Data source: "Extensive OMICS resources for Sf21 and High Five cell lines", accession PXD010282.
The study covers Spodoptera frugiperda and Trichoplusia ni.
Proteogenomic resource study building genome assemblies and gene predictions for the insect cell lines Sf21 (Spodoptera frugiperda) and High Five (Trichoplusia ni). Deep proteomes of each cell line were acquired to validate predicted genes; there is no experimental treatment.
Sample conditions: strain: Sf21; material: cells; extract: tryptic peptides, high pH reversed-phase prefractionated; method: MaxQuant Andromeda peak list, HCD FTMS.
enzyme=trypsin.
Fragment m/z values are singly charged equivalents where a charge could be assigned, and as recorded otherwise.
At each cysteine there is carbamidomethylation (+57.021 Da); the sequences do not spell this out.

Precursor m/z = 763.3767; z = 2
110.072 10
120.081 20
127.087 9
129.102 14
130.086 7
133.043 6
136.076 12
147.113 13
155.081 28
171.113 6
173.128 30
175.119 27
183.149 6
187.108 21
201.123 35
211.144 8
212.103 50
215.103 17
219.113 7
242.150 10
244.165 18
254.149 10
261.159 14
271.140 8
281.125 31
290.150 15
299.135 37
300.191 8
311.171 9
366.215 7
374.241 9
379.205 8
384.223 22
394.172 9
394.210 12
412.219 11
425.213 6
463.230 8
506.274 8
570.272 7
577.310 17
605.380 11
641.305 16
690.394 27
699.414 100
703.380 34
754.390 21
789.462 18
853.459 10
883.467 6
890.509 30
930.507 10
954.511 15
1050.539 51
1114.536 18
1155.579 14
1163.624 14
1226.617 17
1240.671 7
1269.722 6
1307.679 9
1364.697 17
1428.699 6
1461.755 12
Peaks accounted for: 175.12 [y_1 +R], 570.27 [y_4 +TM[Oxidation]F], 641.31 [y_5 +A], 754.39 [y_6 +L], 853.46 [y_7 +V], 954.51 [y_8 +T], 1114.54 [y_9 +C], 1428.70 [y_13], 155.08 [b_2 +PG], 212.10 [b_3 +G], 299.14 [b_4 +S], 412.22 [b_5 +L], 506.27 [y_4-CH4SO], 577.31 [y_5-CH4SO], 690.39 [y_6-CH4SO], 789.46 [y_7-CH4SO], 890.51 [y_8-CH4SO], 1050.54 [y_9-CH4SO], 1163.62 [y_10-CH4SO], 1307.68 [y_12-CH4SO], 1364.70 [y_13-CH4SO], 281.13 [b_4-H2O], 394.21 [b_5-H2O], 127.09 [a_2], 271.14 [a_4], 384.22 [a_5], 120.08 [imm. F], 133.04 [imm. C(cam)]
Match: PGGSLCTVLATM[Oxidation]FR [0.99]
Modified residues: oxidation on M12
Formula: C65H108N18O20S2
Error: -2.6 ppm
Explained intensity: 51%
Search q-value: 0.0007
Precursor neutral mass: 1524.739 Da
Order not shown by the fragments: T11-F13